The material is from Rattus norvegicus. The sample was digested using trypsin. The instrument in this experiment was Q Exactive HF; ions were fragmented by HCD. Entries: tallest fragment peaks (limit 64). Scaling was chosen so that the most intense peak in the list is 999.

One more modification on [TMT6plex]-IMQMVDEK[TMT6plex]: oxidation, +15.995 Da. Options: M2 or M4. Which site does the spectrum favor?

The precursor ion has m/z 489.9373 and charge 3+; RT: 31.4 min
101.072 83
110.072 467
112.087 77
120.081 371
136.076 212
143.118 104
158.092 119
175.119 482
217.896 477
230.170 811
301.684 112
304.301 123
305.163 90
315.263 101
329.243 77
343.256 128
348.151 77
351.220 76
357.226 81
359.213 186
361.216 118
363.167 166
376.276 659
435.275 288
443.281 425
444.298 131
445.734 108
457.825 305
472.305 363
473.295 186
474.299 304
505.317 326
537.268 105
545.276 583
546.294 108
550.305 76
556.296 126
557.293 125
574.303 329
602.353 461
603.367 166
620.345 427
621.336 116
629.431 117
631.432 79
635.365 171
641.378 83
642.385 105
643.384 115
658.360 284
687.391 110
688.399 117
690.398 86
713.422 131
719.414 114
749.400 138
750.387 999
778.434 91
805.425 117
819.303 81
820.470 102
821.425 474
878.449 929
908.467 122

Agreement with b2 at 474.299 and b3 at 602.353 is found for M4 but not for M2. site: M4 | peptide: [TMT6plex]-IMQM[Oxidation]VDEK[TMT6plex].

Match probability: 0.99
Explained peaks:
imm Q	101.07
tag ion	230.17
a1	315.26
b1	343.26
y1	376.28
b2	474.30
y2	505.32
b3	602.35
y3	620.35
y4	719.41